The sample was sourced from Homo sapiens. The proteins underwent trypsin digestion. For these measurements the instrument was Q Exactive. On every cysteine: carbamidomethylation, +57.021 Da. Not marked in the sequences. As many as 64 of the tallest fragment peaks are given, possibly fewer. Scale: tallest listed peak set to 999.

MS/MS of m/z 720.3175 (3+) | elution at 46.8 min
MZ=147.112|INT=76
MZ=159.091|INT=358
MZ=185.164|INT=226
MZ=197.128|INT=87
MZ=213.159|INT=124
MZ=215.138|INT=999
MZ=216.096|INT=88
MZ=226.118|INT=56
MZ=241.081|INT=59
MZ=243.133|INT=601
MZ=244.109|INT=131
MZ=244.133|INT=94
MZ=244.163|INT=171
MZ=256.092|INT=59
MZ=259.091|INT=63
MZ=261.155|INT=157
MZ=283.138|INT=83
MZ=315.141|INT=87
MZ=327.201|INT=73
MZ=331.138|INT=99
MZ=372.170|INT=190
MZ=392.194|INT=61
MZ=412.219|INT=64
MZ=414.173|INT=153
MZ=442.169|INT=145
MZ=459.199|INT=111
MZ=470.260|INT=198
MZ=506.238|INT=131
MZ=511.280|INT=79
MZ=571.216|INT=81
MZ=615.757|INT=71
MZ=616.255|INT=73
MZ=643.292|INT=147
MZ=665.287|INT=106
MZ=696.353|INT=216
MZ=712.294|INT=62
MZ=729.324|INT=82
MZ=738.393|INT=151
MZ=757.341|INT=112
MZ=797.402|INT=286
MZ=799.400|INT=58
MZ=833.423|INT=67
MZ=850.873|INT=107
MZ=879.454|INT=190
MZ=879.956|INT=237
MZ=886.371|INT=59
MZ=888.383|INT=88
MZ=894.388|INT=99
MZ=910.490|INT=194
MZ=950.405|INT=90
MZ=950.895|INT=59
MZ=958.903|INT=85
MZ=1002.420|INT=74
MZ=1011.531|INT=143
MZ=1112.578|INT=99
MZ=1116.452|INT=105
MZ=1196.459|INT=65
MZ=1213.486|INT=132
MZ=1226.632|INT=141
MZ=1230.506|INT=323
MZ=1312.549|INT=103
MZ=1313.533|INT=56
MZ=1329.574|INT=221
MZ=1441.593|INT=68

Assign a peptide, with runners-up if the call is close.
LEESGWQVNNNMNHNMNK
Chance of being right: 0.99

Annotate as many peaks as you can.
y1 (147.112), immonium W (159.091), a2 (215.138), internal EE-H2O (241.081), b2 (243.133), internal GW (244.109), y2-NH3 (244.133), internal EE (259.091), y2 (261.155), internal SGW (331.138), b3 (372.170), y3 (392.194), b4 (459.199), y4 (506.238), y10++ (615.757), y10++ isotope (616.255), y5 (643.292), y11++ (665.287), y12++ (729.324), y6 (757.341), y14++ (850.873), y7 (888.383), y15++ (894.388), y16-NH3++ (950.405), y16++ (958.903), y8 (1002.420), y9 (1116.452), y10-NH3 (1213.486), y10 (1230.506), y11-NH3 (1312.549), y11 (1329.574)

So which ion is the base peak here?
For m/z 215.138, the assignment is a2: the first 2 residues (LE), charge 1+, minus CO.